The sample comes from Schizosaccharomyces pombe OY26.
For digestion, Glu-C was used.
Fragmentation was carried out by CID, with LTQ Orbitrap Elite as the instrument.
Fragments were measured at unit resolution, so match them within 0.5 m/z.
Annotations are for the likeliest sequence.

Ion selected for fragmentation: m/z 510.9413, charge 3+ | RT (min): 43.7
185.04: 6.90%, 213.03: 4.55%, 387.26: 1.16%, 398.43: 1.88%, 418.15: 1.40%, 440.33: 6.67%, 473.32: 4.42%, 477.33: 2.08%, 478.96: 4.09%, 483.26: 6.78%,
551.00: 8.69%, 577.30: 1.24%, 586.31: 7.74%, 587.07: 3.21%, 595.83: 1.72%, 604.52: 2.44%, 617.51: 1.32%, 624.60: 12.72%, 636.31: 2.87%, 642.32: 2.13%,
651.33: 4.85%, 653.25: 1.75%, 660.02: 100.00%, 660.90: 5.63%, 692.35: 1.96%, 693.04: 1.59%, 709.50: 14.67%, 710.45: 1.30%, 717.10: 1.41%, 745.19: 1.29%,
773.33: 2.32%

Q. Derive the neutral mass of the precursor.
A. With 1.00728 as the proton mass, (m/z − 1.00728) × 3 = 1529.802 Da.

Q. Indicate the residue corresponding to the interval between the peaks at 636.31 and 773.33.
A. gap=137.02; residue=histidine (H); residue mass=137.06

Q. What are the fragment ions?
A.
y5 636.31
y6 +H 773.33
y9^2+ +AQK 551.00
y10^2+ +F 624.60
y11^2+ +A 660.02
y12^2+ +V 709.50
y12^3+ 473.32
b2 +IV 213.03
a2 185.04

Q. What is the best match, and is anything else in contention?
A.
#1 IVAFAQKHMQTKE (prob. 0.99)

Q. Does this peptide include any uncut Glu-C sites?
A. There are none.

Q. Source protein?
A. Large ribosomal subunit protein eL31 (rpl31, Q9URX6), residues 41 to 53.